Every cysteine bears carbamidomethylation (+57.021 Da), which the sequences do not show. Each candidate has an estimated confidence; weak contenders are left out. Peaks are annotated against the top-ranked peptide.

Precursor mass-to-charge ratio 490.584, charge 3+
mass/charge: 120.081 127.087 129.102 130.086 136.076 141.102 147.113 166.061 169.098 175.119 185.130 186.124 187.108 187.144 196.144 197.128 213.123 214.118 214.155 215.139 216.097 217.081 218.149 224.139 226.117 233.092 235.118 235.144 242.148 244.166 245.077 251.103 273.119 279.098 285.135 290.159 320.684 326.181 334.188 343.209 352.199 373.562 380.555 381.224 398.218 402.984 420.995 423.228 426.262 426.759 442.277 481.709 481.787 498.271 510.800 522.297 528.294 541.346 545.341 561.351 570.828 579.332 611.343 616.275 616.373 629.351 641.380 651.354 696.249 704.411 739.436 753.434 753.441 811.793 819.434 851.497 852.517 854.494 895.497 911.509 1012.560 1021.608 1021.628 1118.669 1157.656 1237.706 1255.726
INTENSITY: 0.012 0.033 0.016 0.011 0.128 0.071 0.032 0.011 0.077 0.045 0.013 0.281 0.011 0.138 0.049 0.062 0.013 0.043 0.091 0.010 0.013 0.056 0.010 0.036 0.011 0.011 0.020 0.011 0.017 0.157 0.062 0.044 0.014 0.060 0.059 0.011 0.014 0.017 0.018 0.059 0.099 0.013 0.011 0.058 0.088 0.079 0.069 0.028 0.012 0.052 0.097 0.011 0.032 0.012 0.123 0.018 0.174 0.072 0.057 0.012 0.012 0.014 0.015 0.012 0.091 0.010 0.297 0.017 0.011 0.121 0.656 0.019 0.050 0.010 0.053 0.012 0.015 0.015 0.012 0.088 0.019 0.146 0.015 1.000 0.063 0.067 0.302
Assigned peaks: 147.113: y1 +K, 244.166: y2 +P, 381.224: y3 +H, 528.294: y4 +F, 641.380: y5 +I, 854.494: y7 +NV, 911.509: y8 +G, 1012.560: y9 +T, 214.118: b2 +NV, 129.102: y1-H2O, 130.086: y1-NH3, 498.271: y9-NH3++, 186.124: a2, 120.081: imm. F
Shortlist: {"NVDETGNVIFHPK": 0.99}
Modifications: none
Elemental formula: C65H100N18O21
Matched intensity: 20%
Bond coverage: 9 of 12
Measured neutral mass: 1468.730 Da
Order taken from the database: N1-V2, D3-E4, N7-V8

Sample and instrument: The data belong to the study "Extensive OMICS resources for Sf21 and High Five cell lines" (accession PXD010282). Organisms in this study: Spodoptera frugiperda and Trichoplusia ni. Conditions of this sample: strain: High Five; material: cells; extract: tryptic peptides, high pH reversed-phase prefractionated; method: MaxQuant Andromeda peak list, HCD FTMS. Proteolysis: trypsin. Note that fragments of known charge are reported as if singly charged.